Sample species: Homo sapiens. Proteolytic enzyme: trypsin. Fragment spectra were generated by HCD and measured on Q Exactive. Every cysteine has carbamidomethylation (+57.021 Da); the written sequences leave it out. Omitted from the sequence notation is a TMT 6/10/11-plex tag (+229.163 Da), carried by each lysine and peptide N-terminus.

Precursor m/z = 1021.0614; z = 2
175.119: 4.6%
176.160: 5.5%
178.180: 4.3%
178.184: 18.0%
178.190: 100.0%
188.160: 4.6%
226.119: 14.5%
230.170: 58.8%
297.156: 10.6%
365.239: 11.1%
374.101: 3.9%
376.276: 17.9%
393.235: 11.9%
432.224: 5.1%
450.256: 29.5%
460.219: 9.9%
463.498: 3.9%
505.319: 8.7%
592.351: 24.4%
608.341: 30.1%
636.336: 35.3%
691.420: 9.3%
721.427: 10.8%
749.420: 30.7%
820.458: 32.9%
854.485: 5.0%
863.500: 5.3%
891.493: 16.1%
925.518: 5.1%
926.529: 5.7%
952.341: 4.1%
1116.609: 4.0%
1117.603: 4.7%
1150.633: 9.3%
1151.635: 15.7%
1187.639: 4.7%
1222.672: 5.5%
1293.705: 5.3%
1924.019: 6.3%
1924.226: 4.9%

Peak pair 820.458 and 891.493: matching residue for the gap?
Delta = 71.035; match: alanine (A) (residue mass 71.037).

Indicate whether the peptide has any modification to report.
No modification to report.

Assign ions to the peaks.
y1 +K at 376.276; y2 +E at 505.319; y3 +S at 592.351; y4 +V at 691.420; y5 +Y at 854.485; y6 +A at 925.518; y8 +PQ at 1150.633; b1 +Y at 393.235; b2 +G at 450.256; b3 +W at 636.336; b4 +L at 749.420; b5 +A at 820.458; b6 +A at 891.493; b8 +PQ at 1116.609; b9 +A at 1187.639; a1 at 365.239; a3 at 608.341; a4 at 721.427; a6 at 863.500; PQ internal at 226.119; APQ internal at 297.156; PQAY internal at 460.219; whole tag at 230.170; y6 iso1 at 926.529; b8 iso1 at 1117.603

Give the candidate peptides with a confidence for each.
YGWLAAPQAYVSEK (confidence 0.99)

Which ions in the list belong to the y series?
y1, y2, y3, y4, y5, y6 and y8.